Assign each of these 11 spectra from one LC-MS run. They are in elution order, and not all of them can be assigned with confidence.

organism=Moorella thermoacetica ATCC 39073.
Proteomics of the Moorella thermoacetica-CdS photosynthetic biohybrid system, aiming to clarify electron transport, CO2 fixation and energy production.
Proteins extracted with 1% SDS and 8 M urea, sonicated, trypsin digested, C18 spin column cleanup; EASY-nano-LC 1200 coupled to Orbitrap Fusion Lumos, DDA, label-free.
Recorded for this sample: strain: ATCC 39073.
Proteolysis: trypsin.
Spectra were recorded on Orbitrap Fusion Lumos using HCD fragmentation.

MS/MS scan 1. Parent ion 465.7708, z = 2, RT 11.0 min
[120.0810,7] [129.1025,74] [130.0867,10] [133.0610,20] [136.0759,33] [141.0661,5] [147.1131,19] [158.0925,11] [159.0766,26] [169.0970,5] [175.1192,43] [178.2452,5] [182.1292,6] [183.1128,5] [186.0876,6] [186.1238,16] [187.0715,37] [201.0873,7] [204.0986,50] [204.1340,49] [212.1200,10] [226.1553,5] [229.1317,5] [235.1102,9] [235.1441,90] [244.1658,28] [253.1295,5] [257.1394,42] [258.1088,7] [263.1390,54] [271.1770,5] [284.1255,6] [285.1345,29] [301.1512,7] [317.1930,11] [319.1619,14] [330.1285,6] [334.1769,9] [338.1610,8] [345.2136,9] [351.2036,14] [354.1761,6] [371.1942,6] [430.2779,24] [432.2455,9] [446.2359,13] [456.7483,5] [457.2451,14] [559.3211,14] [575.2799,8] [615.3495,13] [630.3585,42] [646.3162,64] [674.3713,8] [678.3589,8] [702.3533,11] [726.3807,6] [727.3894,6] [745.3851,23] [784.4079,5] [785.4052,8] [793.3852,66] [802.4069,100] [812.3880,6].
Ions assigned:
147.11 → y_1
204.13 → y_2
319.16 → y_3
432.25 → y_4
674.37 → y_6
727.39 → b_6
784.41 → b_7
129.10 → y_1-H2O
130.09 → y_1-NH3
301.15 → y_3-H2O
785.41 → y_7-NH3
457.25 → precursor-NH3 2+
Matches:
* KQEIIDGK - 90%
Bonds covered: 5 of 7
Likely also present: KGDAEAALR (2+), giving y_1 175.12, b_2 186.12, y_4 430.28, y_5 559.32, y_6 630.36, y_7 745.39, y_8 802.41

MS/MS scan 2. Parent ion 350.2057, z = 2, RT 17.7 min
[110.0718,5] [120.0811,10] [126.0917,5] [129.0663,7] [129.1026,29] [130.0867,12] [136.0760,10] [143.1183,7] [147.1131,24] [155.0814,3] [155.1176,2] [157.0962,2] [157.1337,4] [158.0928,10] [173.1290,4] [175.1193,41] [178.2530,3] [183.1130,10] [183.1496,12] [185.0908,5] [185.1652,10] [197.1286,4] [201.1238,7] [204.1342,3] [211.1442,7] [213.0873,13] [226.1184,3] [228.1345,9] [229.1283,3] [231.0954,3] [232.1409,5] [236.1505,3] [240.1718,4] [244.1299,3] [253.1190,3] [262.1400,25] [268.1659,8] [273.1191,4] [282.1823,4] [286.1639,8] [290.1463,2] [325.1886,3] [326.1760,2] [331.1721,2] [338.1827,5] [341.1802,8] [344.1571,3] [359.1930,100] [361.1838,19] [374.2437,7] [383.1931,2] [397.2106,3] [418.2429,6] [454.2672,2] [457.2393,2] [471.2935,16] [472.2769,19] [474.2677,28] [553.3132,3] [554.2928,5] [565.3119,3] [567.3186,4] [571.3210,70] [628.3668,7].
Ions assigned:
147.11 → y_1
262.14 → y_2
359.19 → y_3
472.28 → y_4
628.37 → y_6
129.07 → b_2
228.13 → b_3
129.10 → y_1-H2O
130.09 → y_1-NH3
244.13 → y_2-H2O
341.18 → y_3-H2O
454.27 → y_4-H2O
Matches:
* AGVIPDK - 99%
Bonds covered: 6 of 6

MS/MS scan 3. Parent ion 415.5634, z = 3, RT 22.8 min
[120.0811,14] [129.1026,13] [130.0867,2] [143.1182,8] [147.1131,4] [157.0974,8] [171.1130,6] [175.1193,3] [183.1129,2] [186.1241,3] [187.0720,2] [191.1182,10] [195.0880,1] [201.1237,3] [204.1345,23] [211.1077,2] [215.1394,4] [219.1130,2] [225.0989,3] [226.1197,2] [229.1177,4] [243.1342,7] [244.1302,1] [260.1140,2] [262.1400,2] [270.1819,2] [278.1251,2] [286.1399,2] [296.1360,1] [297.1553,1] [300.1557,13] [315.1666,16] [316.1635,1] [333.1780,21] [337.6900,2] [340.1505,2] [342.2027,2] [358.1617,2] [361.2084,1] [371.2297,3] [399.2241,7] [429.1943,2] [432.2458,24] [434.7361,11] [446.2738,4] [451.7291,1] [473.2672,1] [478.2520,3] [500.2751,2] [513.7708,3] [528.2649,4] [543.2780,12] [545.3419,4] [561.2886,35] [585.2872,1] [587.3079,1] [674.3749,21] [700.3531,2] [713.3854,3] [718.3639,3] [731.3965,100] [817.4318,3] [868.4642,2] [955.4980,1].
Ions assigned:
147.11 → y_1
262.14 → y_2
361.21 → y_3
718.36 → y_6
817.43 → y_7
473.27 → y_8 2+
300.16 → b_3
129.10 → y_1-H2O
130.09 → y_1-NH3
244.13 → y_2-H2O
700.35 → y_6-H2O
Matches:
* IADKVEVEVDK - 90%
Bonds covered: 6 of 10
Species: Moorella thermoacetica
Likely also present: AFASHGEVLSAR (3+), giving y_1 175.12, b_2 219.11, y_4 446.27, y_5 545.34, y_8 868.46, y_9 955.50

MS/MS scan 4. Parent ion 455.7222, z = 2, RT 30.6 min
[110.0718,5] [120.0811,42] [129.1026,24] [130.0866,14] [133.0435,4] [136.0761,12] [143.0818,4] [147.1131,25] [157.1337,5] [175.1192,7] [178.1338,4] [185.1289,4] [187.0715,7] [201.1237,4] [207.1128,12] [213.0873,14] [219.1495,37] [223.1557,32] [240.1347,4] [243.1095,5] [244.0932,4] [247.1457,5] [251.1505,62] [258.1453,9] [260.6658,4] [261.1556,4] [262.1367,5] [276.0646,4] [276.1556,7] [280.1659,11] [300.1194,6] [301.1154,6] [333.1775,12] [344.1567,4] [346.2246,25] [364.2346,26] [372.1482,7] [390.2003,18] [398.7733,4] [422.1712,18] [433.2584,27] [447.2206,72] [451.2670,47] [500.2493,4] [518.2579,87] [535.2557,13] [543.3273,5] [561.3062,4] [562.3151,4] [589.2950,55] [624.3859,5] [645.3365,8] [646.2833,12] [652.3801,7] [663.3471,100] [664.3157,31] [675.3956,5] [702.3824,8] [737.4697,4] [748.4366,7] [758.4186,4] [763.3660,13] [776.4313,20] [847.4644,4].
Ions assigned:
147.11 → y_1
422.17 → y_3
535.26 → y_4
763.37 → y_6
247.15 → b_2
129.10 → y_1-H2O
130.09 → y_1-NH3
646.28 → y_5-H2O
219.15 → a_2
120.08 → imm F
133.04 → imm C(cam)
Matches:
* FVELC[Carbamidomethyl]DK - 99%
Bonds covered: 5 of 6

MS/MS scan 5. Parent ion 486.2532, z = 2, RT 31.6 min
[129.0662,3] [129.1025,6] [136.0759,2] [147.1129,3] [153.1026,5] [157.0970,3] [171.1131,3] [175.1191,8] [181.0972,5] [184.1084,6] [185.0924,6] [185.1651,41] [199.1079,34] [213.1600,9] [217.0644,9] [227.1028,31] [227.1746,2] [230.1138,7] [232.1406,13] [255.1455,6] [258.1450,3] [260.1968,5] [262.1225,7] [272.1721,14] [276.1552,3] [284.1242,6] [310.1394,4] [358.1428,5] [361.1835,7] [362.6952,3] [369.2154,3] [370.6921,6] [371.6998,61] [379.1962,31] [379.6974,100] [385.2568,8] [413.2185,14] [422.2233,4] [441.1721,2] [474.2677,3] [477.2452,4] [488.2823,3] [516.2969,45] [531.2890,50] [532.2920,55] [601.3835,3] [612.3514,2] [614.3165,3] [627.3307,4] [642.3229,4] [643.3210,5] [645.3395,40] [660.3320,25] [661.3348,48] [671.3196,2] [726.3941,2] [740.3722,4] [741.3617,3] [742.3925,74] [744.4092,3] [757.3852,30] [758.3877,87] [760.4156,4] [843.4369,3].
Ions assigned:
175.12 → y_1
272.17 → y_2
385.26 → y_3
516.30 → y_4
645.34 → y_5
742.39 → y_6
371.70 → y_6 2+
843.44 → y_7
422.22 → y_7 2+
129.07 → b_2
230.11 → b_3
255.15 → y_2-NH3
627.33 → y_5-H2O
362.70 → y_6-H2O 2+
413.22 → y_7-H2O 2+
477.25 → precursor-H2O 2+
358.14 → internal PEM
Matches:
* GATPEMIPR - 99%
Bonds covered: 7 of 8
Likely also present: LVPEGIEGR (2+), giving b_2 213.16, y_2 232.14, y_3 361.18, y_4 474.27, y_5 531.29, y_6 660.33, y_7 757.39

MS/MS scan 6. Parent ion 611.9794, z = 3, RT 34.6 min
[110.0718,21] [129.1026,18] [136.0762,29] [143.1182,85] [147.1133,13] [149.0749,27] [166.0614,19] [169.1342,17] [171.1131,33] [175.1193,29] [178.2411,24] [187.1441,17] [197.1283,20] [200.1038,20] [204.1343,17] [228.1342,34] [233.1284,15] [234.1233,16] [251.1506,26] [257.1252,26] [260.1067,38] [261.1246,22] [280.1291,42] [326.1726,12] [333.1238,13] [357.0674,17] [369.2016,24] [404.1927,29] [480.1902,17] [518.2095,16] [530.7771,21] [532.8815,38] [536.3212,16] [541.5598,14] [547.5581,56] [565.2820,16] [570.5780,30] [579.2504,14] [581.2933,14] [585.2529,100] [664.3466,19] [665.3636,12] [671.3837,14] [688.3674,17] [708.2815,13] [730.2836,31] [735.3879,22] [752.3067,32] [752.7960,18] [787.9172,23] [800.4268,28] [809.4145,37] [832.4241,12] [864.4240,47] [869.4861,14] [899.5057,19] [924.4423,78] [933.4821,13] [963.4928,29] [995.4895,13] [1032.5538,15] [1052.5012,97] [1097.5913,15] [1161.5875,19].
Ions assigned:
147.11 → y_1
204.13 → y_2
832.42 → y_7
933.48 → y_8
1032.55 → y_9
1161.59 → y_10
581.29 → y_10 2+
688.37 → y_12 2+
787.92 → y_14 2+
260.11 → b_2
129.10 → y_1-H2O
869.49 → y_8-CH4SO
1097.59 → y_10-CH4SO
Matches:
* MQAQTLEVTM[Oxidation]RPEVGK - 90%
Bonds covered: 8 of 15
Species: Moorella thermoacetica

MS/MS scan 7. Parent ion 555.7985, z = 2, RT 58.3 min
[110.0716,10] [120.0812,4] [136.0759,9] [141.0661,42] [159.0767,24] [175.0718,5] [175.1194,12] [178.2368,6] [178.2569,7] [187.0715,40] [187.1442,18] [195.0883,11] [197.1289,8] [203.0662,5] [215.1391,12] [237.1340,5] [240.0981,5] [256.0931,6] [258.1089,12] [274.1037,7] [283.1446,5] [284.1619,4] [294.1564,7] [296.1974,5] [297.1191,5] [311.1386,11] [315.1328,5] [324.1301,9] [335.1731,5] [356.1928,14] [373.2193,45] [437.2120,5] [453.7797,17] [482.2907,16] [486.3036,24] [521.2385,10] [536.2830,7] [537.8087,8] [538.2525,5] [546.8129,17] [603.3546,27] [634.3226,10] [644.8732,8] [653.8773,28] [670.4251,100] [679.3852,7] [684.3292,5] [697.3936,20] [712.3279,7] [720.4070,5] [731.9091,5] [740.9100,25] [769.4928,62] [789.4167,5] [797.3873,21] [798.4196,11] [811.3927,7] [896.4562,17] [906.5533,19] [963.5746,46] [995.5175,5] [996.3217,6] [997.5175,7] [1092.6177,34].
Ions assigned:
335.17 → y_3
521.24 → y_5
634.32 → y_6
797.39 → y_7
896.46 → y_8
215.14 → b_2
197.13 → b_2-H2O
296.20 → b_3-H2O
187.14 → a_2
136.08 → imm Y
Matches:
* LTVYLGEGMK - 90%
Bonds covered: 5 of 9
Species: Moorella thermoacetica
Likely also present: ADSSTLEGHVLALPTR (3+), giving y_1 175.12, b_2 187.07, b_3 274.10, y_3 373.22, y_4 486.30, y_6 670.43, y_7 769.49, y_8 906.55, y_9 963.57, y_10 1092.62

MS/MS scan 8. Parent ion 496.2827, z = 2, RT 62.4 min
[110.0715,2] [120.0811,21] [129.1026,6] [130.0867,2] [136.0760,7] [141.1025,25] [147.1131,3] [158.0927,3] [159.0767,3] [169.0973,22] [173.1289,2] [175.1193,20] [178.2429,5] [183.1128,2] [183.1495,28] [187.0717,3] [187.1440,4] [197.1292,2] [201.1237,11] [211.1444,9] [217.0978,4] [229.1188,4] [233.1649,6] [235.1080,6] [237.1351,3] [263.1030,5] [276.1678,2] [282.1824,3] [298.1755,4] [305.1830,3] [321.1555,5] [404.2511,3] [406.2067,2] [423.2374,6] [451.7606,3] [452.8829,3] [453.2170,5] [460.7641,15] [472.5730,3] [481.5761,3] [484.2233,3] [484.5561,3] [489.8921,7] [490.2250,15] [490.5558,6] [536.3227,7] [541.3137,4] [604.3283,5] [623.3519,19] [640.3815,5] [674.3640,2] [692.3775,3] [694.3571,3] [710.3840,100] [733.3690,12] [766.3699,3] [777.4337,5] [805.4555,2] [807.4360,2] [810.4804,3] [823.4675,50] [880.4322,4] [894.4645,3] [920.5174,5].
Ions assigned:
175.12 → y_1
276.17 → y_2
423.24 → y_3
536.32 → y_4
623.35 → y_5
710.38 → y_6
823.47 → y_7
920.52 → y_8
460.76 → y_8 2+
169.10 → b_2
282.18 → b_3
158.09 → y_1-NH3
406.21 → y_3-NH3
692.38 → y_6-H2O
805.46 → y_7-H2O
451.76 → y_8-H2O 2+
141.10 → a_2
173.13 → internal IS-CO
183.11 → internal IS-H2O
183.15 → internal PI-CO
201.12 → internal IS
211.14 → internal PI
298.18 → internal PIS
120.08 → imm F
Matches:
* APISSLFTR - 75%
* APLSSLFTR - 20%
These differ only by I and L, which have the same mass.
Likely also present: FDIDANGIVHVSAK (3+), giving y_1 147.11, b_2 263.10, y_3 305.18, y_4 404.25, y_5 541.31, y_6 640.38, y_8 810.48

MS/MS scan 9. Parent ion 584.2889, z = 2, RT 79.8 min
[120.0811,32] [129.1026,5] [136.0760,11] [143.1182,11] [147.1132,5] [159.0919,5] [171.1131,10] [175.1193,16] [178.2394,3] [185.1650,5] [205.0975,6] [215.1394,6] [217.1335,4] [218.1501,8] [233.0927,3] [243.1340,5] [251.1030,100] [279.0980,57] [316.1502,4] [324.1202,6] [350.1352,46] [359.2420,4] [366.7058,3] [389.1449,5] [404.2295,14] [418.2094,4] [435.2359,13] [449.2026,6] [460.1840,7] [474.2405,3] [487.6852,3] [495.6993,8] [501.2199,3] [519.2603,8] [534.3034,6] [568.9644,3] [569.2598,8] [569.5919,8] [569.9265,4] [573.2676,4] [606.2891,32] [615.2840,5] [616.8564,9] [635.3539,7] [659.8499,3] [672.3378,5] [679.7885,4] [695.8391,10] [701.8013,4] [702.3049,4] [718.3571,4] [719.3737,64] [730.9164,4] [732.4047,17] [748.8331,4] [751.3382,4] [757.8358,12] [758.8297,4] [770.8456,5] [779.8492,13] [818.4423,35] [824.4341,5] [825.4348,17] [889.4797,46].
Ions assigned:
147.11 → y_1
218.15 → y_2
404.23 → y_3
519.26 → y_4
606.29 → y_5
719.37 → y_6
818.44 → y_7
889.48 → y_8
279.10 → b_2
350.14 → b_3
449.20 → b_4
129.10 → y_1-H2O
251.10 → a_2
143.12 → internal AV-CO
171.11 → internal AV
316.15 → internal ISD
389.14 → internal SDW
460.18 → internal SDWA
136.08 → imm Y
159.09 → imm W
Matches:
* DYAVISDWAK - 99%
Bonds covered: 8 of 9
Species: Moorella thermoacetica

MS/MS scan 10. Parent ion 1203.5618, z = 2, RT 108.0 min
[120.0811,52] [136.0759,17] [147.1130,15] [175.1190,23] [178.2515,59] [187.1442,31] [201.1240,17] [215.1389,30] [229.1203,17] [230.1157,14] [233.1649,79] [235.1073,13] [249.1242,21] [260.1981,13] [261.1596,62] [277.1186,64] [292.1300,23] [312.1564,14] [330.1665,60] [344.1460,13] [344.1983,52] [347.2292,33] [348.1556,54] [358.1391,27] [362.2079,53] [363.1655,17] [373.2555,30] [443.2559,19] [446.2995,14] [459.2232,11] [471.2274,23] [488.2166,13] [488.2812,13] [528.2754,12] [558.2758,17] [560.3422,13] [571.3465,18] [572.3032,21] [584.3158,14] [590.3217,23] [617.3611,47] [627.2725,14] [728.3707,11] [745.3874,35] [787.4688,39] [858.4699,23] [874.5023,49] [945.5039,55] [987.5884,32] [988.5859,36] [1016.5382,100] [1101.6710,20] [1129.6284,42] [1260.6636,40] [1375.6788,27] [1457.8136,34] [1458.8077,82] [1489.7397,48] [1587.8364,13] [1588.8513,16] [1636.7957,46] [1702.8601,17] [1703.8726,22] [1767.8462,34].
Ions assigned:
175.12 → y_1
373.26 → y_3
488.28 → y_4
745.39 → y_6
858.47 → y_7
945.50 → y_8
1016.54 → y_9
1129.63 → y_10
1260.66 → y_11
1375.68 → y_12
1489.74 → y_13
1636.80 → y_14
1767.85 → y_15
277.12 → b_2
348.16 → b_3
249.12 → a_2
344.15 → internal EDV
363.17 → internal AYQ
120.08 → imm F
136.08 → imm Y
Matches:
* FEAYQMFNDMIASIQEDVVR - 99%
Bonds covered: 15 of 19

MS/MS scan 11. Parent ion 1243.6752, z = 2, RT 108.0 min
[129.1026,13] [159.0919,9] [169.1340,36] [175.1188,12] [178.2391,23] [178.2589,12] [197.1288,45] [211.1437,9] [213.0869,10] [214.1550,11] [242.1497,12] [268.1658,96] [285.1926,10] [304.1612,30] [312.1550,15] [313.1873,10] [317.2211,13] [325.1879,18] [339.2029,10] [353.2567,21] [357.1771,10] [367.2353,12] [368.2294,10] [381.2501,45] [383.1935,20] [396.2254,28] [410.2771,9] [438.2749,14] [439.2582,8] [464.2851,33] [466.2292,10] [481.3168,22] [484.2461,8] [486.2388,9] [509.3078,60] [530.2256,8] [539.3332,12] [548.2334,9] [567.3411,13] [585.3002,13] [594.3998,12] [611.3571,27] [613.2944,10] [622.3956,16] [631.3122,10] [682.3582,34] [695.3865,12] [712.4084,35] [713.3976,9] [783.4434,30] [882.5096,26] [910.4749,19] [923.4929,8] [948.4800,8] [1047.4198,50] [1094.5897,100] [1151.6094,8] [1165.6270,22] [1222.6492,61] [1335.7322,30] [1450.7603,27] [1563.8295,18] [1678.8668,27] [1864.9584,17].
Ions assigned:
317.22 → y_3
464.29 → y_4
611.36 → y_5
712.41 → y_6
783.44 → y_7
882.51 → y_8
1094.59 → y_10
1165.63 → y_11
1222.65 → y_12
1335.73 → y_13
1450.76 → y_14
1563.83 → y_15
1678.87 → y_16
1864.96 → y_17
242.15 → b_3
339.20 → b_4
438.27 → b_5
509.31 → b_6
622.40 → b_7
923.49 → b_9
1151.61 → b_11
129.10 → y_1-H2O
695.39 → y_6-NH3
214.16 → a_3
410.28 → a_5
481.32 → a_6
594.40 → a_7
169.13 → internal PV-CO
197.13 → internal PV
211.14 → internal IP
213.09 → internal PD
268.17 → internal GIP
312.16 → internal PDV
357.18 → internal DLGA
367.24 → internal GIPV
381.25 → internal IPVA
383.19 → internal APDV
486.24 → internal ALWD
530.23 → internal WDLD
631.31 → internal PDVATF
682.36 → internal PVALWD
159.09 → imm W
Matches:
* AGIPVALWDLDLGAPDVATFFGIK - 99%
Bonds covered: 18 of 23